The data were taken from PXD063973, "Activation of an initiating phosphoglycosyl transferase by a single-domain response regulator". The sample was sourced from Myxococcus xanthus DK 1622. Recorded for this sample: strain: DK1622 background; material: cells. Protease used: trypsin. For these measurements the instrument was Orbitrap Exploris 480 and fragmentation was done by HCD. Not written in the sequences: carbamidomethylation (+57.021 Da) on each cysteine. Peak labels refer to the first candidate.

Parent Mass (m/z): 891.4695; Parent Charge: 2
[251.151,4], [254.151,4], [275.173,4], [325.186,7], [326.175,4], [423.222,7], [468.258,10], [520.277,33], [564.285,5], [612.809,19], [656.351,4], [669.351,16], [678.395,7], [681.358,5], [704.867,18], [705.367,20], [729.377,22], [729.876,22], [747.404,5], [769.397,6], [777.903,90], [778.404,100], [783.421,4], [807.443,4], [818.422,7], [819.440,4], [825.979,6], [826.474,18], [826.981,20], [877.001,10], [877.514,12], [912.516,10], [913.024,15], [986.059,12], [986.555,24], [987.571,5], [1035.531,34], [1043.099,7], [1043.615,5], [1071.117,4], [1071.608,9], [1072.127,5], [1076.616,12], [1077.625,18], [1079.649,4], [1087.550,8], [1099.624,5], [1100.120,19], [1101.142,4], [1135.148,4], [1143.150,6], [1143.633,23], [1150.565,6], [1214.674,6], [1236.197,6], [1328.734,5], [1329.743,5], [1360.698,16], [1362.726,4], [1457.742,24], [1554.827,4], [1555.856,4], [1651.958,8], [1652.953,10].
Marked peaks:
* 468.258 = y4+
* 678.395 = y6+ +PI
* 807.443 = y7+ +E
* 1035.531 = y9+ +PM
* 1150.565 = y10+ +D
* 1360.698 = y12+ +PL
* 1457.742 = y13+ +P
* 729.377 = y13++
* 777.903 = y14++ +P
* 325.186 = b4+
* 747.404 = b8+
* 818.422 = b16++
* 769.397 = y14-NH3++
* 423.222 = internal PPLD
* 520.277 = internal PPPLD
* 729.876 = y13++ M+1
* 778.404 = y14++ M+1
Matches:
1) VGAPPPLDPMEPIHLAQ, almost certain
PTMs: none
Chemical formula: C81H128N20O23S
Theoretical neutral mass: 1780.9182 Da
Error: +3.5 ppm
Share of listed intensity explained: 48%
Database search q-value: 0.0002
Precursor neutral mass: 1780.924 Da
Specificity: one end was not made by the enzyme